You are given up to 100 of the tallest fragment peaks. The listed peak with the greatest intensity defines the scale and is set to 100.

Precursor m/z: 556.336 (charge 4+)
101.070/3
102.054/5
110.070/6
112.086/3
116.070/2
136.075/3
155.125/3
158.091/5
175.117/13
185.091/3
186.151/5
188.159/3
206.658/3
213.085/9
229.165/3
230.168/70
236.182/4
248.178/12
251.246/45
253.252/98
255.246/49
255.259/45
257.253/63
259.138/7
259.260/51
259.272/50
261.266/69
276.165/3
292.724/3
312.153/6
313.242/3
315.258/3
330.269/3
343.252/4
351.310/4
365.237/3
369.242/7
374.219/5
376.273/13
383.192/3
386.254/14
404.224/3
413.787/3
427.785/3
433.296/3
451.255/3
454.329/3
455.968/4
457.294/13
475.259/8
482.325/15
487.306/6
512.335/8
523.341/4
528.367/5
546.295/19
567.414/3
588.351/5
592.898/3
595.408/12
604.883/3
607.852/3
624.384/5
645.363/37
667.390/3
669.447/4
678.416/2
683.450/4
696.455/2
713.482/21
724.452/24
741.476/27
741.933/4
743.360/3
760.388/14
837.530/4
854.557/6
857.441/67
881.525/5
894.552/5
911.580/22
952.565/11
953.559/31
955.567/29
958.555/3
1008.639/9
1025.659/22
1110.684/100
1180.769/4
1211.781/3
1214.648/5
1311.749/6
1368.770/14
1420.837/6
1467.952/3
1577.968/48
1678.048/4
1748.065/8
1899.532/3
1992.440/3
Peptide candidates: {"(tmt)-RLLELGPK(tmt)PDVAAQTR": "99%"}
Molecular formula: C93[13C]8H174N26[15N]2O27 | Calculated monoisotopic mass: 2221.3312 Da | Share of listed intensity explained: 37% | Bond coverage: 12 of 15 | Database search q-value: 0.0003 | Source protein: Coatomer subunit alpha (MGAL_10B085042, A0A8B6EAM9) | Taxon: Mytilus galloprovincialis | Neutral mass: 2221.315 Da
Assignments:
| m/z | ion |
|---|---|
| 101.07 | immonium Q |
| 102.05 | immonium E |
| 112.09 | immonium R-NH3 |
| 158.09 | y1-NH3 |
| 175.12 | y1 |
| 230.17 | intact tag |
| 259.14 | y2-NH3 |
| 276.17 | y2 |
| 312.15 | int. PDV |
| 383.19 | int. PDVA |
| 404.22 | y3 |
| 427.79 | b5^2+ |
| 455.97 | b8^3+ |
| 475.26 | y4 |
| 482.33 | b2-NH3 |
| 512.34 | int. GPK(tmt) |
| 546.30 | y5 |
| 595.41 | b3-NH3 |
| 607.85 | y9^2+ |
| 645.36 | y6 |
| 667.39 | int. PK(tmt)PD |
| 683.45 | b8^2+ |
| 713.48 | a4 |
| 724.45 | b4-NH3 |
| 741.48 | b4 |
| 743.36 | y7-NH3 |
| 760.39 | y7 |
| 837.53 | b5-NH3 |
| 854.56 | b5 |
| 857.44 | y8 |
| 894.55 | b6-NH3 |
| 911.58 | b6 |
| 1008.64 | b7 |
| 1311.75 | y10 |
| 1368.77 | y11 |
| 1577.97 | b10 |
| 1748.07 | b12 |

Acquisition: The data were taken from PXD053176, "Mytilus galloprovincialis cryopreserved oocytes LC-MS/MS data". Material from Mytilus galloprovincialis was analysed. Recorded for this sample: material: oocytes; multiplexed conditions: seawater control, DMSO 1.5 M, ethylene glycol 1.5 M, each cryoprotectant with flash freezing or monitored slow freezing; fraction: 7. Cleaved with trypsin. Acquisition instrument: LTQ Orbitrap Elite.